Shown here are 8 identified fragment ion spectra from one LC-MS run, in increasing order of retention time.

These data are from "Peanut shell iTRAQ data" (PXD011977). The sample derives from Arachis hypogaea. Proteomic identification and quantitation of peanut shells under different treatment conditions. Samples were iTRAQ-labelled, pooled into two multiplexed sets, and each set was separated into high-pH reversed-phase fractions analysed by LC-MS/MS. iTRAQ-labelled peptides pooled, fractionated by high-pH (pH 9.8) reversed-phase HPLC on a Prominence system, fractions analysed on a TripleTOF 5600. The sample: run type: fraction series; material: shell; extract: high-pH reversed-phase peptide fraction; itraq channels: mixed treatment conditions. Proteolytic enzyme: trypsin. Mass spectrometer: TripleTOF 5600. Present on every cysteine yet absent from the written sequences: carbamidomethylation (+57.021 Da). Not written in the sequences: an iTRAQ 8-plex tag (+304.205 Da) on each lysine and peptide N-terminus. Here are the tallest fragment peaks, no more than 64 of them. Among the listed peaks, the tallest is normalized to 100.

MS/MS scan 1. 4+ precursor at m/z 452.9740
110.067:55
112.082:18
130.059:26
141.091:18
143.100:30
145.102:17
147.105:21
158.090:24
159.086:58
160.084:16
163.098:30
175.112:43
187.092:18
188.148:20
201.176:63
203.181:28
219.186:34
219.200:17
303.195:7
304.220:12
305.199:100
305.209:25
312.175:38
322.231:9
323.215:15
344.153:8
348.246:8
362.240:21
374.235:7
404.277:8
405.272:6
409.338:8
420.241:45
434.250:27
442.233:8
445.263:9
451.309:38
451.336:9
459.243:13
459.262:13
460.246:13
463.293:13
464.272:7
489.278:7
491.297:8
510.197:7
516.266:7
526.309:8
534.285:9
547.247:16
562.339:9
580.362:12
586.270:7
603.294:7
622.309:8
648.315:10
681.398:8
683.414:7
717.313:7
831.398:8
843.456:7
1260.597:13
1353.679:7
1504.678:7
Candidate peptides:
1) DEGTDRDAWFHR	90%
Fragment annotation: 158.090 is y1-NH3, 305.209 is cleaved tag, 312.175 is y2, 420.241 is b1, 459.243 is y3, 547.247 is b7^2, 831.398 is y6, 1260.597 is y10

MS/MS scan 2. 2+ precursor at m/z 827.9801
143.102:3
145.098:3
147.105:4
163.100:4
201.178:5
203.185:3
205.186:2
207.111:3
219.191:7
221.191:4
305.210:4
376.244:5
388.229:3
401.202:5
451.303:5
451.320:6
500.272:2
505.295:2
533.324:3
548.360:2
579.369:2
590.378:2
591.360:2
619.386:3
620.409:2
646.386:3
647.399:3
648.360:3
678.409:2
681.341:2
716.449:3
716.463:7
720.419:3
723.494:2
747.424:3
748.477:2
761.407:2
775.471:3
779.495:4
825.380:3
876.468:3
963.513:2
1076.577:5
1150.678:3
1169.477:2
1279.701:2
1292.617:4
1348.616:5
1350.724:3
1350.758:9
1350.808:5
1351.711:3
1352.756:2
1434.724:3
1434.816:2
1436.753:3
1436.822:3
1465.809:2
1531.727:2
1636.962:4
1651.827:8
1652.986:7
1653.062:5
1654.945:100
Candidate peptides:
1) AELEESLQK	90%
Fragment annotation: 376.244 is b1, 451.320 is y1, 505.295 is b2, 579.369 is y2, 590.378 is a3, 747.424 is b4, 779.495 is y4, 876.468 is b5, 1076.577 is b7, 1150.678 is y7, 1279.701 is y8, 1654.945 is p

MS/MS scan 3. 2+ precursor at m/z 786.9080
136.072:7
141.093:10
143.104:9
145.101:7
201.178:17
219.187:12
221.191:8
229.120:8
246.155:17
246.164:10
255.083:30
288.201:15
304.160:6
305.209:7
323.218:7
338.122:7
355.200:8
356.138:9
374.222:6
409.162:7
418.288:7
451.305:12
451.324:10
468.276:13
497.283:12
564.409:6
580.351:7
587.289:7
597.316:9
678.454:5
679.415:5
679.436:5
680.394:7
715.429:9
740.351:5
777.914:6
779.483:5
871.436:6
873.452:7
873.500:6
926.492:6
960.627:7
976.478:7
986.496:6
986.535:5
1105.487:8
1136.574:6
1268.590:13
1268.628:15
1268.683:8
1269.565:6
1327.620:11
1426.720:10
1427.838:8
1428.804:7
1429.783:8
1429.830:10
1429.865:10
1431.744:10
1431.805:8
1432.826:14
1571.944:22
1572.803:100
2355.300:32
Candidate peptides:
1) YEFELPEDAR	90%
Fragment annotation: 246.155 is y2, 305.209 is cleaved tag, 468.276 is b1, 587.289 is y5, 597.316 is b2, 976.478 is y8, 986.496 is b5, 1327.620 is b8

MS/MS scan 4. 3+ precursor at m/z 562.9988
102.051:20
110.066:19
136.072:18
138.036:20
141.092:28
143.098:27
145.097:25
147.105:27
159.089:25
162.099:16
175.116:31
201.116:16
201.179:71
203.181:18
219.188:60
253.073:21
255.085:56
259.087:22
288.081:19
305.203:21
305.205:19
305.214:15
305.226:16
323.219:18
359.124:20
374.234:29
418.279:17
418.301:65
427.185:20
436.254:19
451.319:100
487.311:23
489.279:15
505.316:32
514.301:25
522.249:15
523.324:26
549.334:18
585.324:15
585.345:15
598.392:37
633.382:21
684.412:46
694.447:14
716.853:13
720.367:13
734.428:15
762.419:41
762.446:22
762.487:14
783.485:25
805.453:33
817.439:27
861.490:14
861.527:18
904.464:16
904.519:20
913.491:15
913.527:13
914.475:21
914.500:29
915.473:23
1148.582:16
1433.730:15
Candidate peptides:
1) MIQAGVVVAPIER	90%
Fragment annotation: 175.116 is y1, 305.214 is cleaved tag, 436.254 is b1, 514.301 is y4, 549.334 is b2, 585.345 is y5, 684.412 is y6, 783.485 is y7, 805.453 is b5, 904.519 is b6

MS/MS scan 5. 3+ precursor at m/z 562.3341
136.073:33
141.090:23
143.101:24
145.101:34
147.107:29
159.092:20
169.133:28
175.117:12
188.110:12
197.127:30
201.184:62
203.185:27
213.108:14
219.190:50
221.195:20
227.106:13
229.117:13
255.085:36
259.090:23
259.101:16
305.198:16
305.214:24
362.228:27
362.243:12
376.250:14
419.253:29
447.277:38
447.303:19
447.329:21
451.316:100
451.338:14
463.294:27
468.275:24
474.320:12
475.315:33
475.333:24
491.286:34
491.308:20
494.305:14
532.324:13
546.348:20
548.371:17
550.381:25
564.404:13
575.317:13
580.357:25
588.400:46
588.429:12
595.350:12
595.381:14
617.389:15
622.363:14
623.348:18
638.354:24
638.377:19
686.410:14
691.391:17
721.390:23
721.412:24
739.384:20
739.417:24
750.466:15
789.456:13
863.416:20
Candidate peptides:
1) WFTPVAEVK	99%
Fragment annotation: 159.092 is immonium W, 451.316 is y1, 463.294 is a1, 491.286 is b1, 550.381 is y2, 638.354 is b2, 721.390 is b3-H2O, 739.417 is b3, 750.466 is y4

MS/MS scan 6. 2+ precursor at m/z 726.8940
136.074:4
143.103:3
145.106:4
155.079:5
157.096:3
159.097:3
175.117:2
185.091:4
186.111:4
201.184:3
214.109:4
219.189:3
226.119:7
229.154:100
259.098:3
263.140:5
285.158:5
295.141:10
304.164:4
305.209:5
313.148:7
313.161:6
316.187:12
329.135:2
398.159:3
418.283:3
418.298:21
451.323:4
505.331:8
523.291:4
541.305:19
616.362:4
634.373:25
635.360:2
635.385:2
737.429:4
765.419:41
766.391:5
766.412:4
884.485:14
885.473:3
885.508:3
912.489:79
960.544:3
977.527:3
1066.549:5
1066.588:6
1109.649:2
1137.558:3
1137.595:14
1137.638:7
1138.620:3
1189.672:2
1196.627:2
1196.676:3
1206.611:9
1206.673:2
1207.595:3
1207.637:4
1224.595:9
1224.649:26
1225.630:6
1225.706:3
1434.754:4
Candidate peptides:
1) ISEMFPGASPL	99%
Fragment annotation: 157.096 is internal SP-CO, 185.091 is internal SP, 226.119 is internal PGA, 229.154 is y2, 316.187 is y3, 418.298 is b1, 505.331 is b2, 523.291 is y6-H2O, 541.305 is y6, 616.362 is b3-H2O, 634.373 is b3, 765.419 is b4, 884.485 is a5, 912.489 is b5, 1066.549 is b7, 1137.595 is b8, 1206.611 is b9-H2O

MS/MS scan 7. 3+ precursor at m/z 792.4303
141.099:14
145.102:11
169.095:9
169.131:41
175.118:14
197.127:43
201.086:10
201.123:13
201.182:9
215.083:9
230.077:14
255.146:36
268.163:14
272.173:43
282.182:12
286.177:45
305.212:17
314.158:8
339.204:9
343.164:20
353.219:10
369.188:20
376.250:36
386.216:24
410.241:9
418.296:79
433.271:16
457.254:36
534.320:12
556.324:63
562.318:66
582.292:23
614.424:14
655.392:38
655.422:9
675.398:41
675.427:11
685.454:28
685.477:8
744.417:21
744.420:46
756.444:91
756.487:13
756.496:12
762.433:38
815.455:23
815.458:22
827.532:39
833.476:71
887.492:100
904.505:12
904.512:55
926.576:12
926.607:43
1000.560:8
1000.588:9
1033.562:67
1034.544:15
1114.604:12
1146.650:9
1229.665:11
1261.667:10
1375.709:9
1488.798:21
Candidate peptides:
1) AGELSAAELDNLMTVVANPR	99%
Fragment annotation: 175.118 is y1, 201.123 is internal LS, 230.077 is internal DN, 255.146 is y2-NH3, 272.173 is y2, 305.212 is cleaved tag, 343.164 is internal LDN, 369.188 is y3-NH3, 376.250 is b1, 386.216 is y3, 433.271 is b2, 457.254 is y4, 534.320 is a3, 556.324 is y5, 562.318 is b3, 655.392 is y6, 675.398 is b4, 744.420 is b5-H2O, 756.444 is y7, 762.433 is b5, 815.458 is b6-H2O, 833.476 is b6, 887.492 is y8, 904.505 is b7, 1000.560 is y9, 1033.562 is b8, 1114.604 is y10, 1146.650 is b9, 1261.667 is b10, 1375.709 is b11, 1488.798 is b12
Looks chimeric with: IPVAAAVPALANDIEAPAVPVA, charge 3, m/z 791.80; its peaks: 286.177 is y3, 614.424 is b3, 685.454 is b4, 756.496 is b5, 827.532 is b6, 926.607 is b7

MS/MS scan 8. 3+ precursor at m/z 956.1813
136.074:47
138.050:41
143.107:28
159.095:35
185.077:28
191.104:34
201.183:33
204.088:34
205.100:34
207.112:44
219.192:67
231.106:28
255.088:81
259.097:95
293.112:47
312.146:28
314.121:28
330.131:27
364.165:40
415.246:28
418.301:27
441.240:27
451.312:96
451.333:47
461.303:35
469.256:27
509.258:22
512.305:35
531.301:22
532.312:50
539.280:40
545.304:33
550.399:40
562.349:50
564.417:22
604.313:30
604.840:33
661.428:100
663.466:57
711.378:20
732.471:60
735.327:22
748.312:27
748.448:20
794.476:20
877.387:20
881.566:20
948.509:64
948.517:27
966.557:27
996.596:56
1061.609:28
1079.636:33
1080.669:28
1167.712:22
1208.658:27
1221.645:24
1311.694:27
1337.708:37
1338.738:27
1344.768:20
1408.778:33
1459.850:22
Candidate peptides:
1) GVTVAM[+15.9949]SLEEAYEAVDSMLVK	90%
Fragment annotation: 136.074 is immonium Y, 330.131 is internal EEA, 451.312 is y1, 461.303 is b2, 562.349 is b3, 661.428 is b4, 663.466 is y3, 948.509 is b7-H2O, 1061.609 is b8-H2O, 1208.658 is b9, 1337.708 is b10